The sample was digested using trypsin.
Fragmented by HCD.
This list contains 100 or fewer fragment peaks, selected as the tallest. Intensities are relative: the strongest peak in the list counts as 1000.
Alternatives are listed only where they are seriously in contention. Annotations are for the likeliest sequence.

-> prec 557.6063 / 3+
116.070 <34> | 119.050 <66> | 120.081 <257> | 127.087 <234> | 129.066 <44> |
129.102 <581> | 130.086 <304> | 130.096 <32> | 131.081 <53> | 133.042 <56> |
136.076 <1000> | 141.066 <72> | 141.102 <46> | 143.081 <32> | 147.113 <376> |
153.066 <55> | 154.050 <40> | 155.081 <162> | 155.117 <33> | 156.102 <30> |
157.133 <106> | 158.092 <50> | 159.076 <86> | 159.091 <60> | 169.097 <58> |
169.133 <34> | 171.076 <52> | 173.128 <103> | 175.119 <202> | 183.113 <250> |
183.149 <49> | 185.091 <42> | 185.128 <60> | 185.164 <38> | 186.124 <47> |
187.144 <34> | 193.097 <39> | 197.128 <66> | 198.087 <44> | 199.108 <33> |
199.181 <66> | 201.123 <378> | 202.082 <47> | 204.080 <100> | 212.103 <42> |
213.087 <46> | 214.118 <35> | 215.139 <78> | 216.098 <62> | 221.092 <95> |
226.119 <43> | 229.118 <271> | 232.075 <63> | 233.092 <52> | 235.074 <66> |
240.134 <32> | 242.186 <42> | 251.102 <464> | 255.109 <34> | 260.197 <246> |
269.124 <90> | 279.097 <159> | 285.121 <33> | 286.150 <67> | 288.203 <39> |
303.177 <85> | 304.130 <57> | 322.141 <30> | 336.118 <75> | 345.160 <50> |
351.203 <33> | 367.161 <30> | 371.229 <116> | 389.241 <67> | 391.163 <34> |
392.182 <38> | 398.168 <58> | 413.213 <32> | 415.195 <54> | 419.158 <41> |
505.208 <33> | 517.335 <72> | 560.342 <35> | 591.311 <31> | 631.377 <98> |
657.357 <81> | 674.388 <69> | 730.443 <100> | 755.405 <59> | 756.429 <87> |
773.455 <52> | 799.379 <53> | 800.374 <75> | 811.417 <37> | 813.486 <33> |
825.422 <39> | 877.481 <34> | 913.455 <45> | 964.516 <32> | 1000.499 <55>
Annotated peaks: no assignments
Potential peptides: unknown